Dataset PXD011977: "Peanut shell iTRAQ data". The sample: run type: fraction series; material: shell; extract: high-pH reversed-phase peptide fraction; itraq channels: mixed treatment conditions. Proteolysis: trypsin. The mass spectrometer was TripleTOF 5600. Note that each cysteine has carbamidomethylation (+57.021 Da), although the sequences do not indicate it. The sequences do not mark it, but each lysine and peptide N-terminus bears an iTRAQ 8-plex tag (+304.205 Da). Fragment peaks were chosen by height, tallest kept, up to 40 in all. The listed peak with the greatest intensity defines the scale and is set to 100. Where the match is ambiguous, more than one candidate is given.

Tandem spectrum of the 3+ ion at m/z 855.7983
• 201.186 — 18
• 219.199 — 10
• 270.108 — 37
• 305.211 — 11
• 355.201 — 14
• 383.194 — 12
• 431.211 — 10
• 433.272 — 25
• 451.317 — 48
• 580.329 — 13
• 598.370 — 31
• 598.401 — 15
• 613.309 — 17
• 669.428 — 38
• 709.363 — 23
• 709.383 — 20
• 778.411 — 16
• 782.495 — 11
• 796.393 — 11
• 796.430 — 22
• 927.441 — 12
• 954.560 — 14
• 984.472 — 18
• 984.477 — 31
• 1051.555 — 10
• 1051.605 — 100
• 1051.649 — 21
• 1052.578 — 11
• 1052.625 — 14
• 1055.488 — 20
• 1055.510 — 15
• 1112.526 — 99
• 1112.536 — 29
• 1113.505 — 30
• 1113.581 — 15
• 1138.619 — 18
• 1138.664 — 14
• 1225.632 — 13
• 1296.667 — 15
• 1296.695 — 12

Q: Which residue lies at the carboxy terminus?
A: K (lysine).

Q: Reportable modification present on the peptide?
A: None.

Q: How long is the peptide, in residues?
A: Length: 20 residues.

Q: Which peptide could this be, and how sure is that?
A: GAFESMGAGLAMSPGDIAFK
P(correct): 99%

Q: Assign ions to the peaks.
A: y1 = 451.317, y3 = 669.428, y4 = 782.495, y6 = 954.560, y7 = 1051.605, y8 = 1138.619, b2 = 433.272, b3 = 580.329, b4 = 709.383, b5 = 796.430, b6 = 927.441, b7 = 984.477, b8 = 1055.510, b9 = 1112.536, b10 = 1225.632, b11 = 1296.667, b5-H2O = 778.411, int. PGD = 270.108, int. PGDI = 383.194, tag ion = 305.211

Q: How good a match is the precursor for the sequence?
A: Expected m/z 855.7816; deviation +19.6 ppm.

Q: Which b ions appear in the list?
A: b2, b3, b4, b5, b6, b7, b8, b9, b10 and b11.